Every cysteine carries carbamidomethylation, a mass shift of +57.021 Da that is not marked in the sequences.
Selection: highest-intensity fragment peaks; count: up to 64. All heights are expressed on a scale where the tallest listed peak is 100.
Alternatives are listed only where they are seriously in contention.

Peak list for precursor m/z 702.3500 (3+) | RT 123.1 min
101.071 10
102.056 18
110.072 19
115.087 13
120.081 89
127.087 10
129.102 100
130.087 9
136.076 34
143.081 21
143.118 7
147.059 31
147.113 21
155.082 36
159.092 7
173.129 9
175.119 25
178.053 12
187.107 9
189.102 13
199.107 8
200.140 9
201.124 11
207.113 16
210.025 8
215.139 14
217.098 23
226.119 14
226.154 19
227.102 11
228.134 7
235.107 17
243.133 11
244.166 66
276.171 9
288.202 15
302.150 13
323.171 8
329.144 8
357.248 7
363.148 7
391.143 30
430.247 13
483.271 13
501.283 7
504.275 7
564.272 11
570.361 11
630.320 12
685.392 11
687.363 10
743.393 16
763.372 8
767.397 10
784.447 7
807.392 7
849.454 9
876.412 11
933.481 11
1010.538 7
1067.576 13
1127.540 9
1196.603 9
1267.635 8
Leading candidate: [Carbamyl]-FSMPGFKAEGPEVDVNLPK [very high]
Formula: C95H145N23O29S | Mass error: -0.8 ppm | Protein: Neuroblast differentiation-associated protein AHNAK (AHNAK, Q09666) | Species: Homo sapiens
Fragment ions:
102.06: immonium E
120.08: immonium F
129.10: y1-H2O
130.09: y1-NH3
147.11: y1
226.15: y2-H2O
244.17: y2
302.15: internal PGF
329.14: internal DVN
357.25: y3
391.14: b3-H2O
430.25: internal PGFK
501.28: internal PGFKA
570.36: y5
630.32: internal PGFKAE
685.39: y6
784.45: y7
1010.54: y9
1067.58: y10
1196.60: y11
1267.64: y12

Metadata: The material is from Homo sapiens. Experimental condition: material: peripheral blood mononuclear cells; treatment: inflammatory stimulation; extract: cytoplasmic protein fraction; method: Q Exactive, shotgun LC-MS/MS. Proteins were digested with trypsin. Fragmentation technique: HCD.